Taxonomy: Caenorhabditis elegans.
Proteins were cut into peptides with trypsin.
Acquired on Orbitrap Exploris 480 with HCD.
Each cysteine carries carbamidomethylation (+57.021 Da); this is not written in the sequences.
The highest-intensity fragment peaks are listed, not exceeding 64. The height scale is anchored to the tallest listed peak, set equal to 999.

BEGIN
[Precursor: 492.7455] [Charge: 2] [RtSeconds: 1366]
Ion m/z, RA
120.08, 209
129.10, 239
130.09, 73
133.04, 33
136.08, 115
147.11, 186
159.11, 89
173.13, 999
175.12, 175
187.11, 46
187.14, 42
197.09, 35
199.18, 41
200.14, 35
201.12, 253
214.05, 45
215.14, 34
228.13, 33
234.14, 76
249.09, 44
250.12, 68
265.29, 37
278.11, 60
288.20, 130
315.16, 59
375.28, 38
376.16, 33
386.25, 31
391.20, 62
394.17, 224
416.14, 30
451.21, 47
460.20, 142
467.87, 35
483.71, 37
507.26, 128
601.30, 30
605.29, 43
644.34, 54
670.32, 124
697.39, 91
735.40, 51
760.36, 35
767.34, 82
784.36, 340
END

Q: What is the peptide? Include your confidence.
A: SLNYICSK - 99%

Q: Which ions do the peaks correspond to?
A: 147.11 y1, 234.14 y2, 394.17 y3, 507.26 y4, 670.32 y5, 784.36 y6, 201.12 b2, 315.16 b3, 129.10 y1-H2O, 130.09 y1-NH3, 376.16 y3-H2O, 173.13 a2, 200.14 internal LN-CO, 228.13 internal LN, 250.12 internal NY-CO, 278.11 internal NY, 391.20 internal LNY, 133.04 imm(C(cam)), 136.08 imm(Y)

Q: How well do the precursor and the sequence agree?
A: Theoretical m/z = 492.7446, thus error = +1.9 ppm.

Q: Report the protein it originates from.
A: Choline/carnitine acyltransferase domain-containing protein (cpt-6, Q23066), residues 430 to 437.

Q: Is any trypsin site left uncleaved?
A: No, none.

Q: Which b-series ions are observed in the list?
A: b2 and b3.